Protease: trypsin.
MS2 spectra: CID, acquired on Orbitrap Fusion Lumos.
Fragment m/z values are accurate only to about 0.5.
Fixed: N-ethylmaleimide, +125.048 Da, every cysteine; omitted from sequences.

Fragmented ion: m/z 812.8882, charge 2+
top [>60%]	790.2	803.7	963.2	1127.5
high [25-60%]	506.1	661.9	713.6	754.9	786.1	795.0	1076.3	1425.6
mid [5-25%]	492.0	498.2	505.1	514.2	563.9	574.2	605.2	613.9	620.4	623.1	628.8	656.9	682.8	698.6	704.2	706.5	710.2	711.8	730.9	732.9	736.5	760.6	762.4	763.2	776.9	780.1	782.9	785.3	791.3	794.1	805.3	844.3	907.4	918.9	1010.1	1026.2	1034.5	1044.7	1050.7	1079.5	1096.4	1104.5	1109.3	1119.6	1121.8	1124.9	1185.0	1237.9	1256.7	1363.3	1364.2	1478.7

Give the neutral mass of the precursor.
1623.762 Da, which is the difference m/z − 1.00728 multiplied by 2.

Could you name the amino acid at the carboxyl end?
Lysine, written K.

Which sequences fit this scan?
AQGYEIGTSLVEDDK [high, 99%]

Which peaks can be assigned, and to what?
506.1 y4
605.2 y5
803.7 precursor-H2O^2+
805.3 y7
907.4 b9
963.2 y9
1076.3 y10
1119.6 b11
1363.3 b13
1364.2 b13 iso1
1425.6 y13
1478.7 b14

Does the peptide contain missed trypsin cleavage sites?
Missed cleavages: none.

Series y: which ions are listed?
y4, y5, y7, y9, y10 and y13.